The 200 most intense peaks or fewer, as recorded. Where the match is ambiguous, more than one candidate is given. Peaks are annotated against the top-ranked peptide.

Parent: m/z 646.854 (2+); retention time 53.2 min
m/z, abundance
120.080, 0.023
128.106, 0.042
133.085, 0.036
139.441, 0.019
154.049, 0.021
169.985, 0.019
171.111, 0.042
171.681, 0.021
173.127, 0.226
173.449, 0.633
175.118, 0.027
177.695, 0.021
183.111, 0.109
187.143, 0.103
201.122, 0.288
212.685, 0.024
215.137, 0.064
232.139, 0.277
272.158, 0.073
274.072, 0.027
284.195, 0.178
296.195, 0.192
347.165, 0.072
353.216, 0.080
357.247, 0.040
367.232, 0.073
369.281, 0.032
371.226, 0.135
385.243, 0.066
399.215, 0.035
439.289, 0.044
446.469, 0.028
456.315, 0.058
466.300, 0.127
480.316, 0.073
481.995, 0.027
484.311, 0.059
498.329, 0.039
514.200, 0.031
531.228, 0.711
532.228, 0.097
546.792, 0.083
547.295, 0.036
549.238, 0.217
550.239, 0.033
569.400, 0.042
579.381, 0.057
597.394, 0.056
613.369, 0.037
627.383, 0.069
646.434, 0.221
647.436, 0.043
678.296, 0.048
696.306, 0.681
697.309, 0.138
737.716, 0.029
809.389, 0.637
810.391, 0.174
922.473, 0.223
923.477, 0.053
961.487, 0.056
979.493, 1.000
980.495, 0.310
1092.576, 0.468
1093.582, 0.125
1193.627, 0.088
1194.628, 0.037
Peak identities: 175.118 = y1, 232.139 = y2, 347.165 = y3, 549.238 = y4, 696.306 = y5, 809.389 = y6, 922.473 = y7, 979.493 = y8, 1092.576 = y9, 546.792 = y9++, 1193.627 = y10, 201.122 = b2, 371.226 = b4, 484.311 = b5, 597.394 = b6, 531.228 = y4-H2O, 678.296 = y5-H2O, 961.487 = y8-H2O, 183.111 = b2-H2O, 296.195 = b3-H2O, 353.216 = b4-H2O, 466.300 = b5-H2O, 579.381 = b6-H2O, 173.127 = a2, 456.315 = a5, 569.400 = a6, 171.111 = int(IG), 187.143 = int(TI-CO), 215.137 = int(TI), 272.158 = int(TIG), 284.195 = int(IGL), 385.243 = int(TIGL), 120.080 = Imm-F, 532.228 = y4-H2O isotope, 547.295 = y9++ isotope, 550.239 = y4 isotope, 697.309 = y5 isotope, 810.391 = y6 isotope, 923.477 = y7 isotope, 980.495 = y8 isotope, 1093.582 = y9 isotope, 1194.628 = y10 isotope
Top candidate: VTIGLLFW[+15.9949]DGR
Match confidence: 90%
PTMs: oxidation on W8
Chemical formula: C61H93N15O16
Calculated monoisotopic mass: 1291.6925 Da
Intensity explained: 82%
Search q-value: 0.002
Protein: Inter-alpha-trypsin inhibitor heavy chain H4 (ITIH4, Q14624)
Position in protein: 843-853
Precursor neutral mass: 1291.693 Da
Stretches of unproven order: none

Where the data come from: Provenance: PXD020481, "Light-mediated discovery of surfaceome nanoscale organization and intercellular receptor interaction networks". Development of LUX-MS, a light-triggered singlet oxygen generator proximity-labelling method for mapping cell surface protein interactions. These runs are the in vitro calibration experiment: SOG-coupled human transferrin was illuminated or kept in the dark, with or without biocytin-hydrazide, to find the light-induced amino acid modifications and their capture by hydrazide. Sample conditions: organism: Homo sapiens; material: purified holo-transferrin coupled to thiorhodamine singlet oxygen generator; biocytin-hydrazide: 5 mM; method: nanoLC reversed phase C18, Orbitrap Fusion Lumos, data-dependent acquisition. Peptides were produced with trypsin as the protease. The technique used to fragment the peptides was HCD.